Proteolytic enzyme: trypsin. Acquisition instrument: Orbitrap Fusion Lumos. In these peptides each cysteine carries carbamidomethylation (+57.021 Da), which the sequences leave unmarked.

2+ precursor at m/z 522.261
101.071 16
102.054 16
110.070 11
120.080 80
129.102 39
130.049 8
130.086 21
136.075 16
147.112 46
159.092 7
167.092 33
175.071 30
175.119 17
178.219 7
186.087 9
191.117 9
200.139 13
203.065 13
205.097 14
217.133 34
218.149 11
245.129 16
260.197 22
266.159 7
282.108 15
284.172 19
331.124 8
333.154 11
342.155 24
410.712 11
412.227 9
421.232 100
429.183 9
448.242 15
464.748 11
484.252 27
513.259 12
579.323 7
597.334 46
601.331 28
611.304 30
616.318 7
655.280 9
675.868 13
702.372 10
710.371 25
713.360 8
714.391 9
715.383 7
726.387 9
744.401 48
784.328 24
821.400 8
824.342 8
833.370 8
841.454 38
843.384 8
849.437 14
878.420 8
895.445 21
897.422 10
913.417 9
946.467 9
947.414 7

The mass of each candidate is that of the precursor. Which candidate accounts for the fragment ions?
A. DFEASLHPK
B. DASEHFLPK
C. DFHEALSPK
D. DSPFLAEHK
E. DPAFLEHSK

Option D. Matches among the b and y ions: 3 for A, 3 for B, 3 for C, 9 for D and 3 for E.

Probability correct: 0.99
Peak labels:
  102.054 immonium E
  110.070 immonium H
  120.080 immonium F
  129.102 y1-18
  130.086 y1-17
  147.112 y1
  175.071 a2
  203.065 b2
  217.133 int. PF-28
  245.129 int. PF
  266.159 y2-18
  282.108 b3-18
  284.172 y2
  412.227 y7-18(2+)
  421.232 y7(2+)
  429.183 b4-18
  464.748 y8(2+)
  484.252 y4
  513.259 parent-18(2+)
  579.323 y5-18
  597.334 y5
  726.387 y6-18
  744.401 y6
  841.454 y7
Looks chimeric with: FGQVYTEAK [z=2] - b2 205.097, y2 218.149, b3 333.154, y4 448.242, y5 611.304, y6 710.371, y8 895.445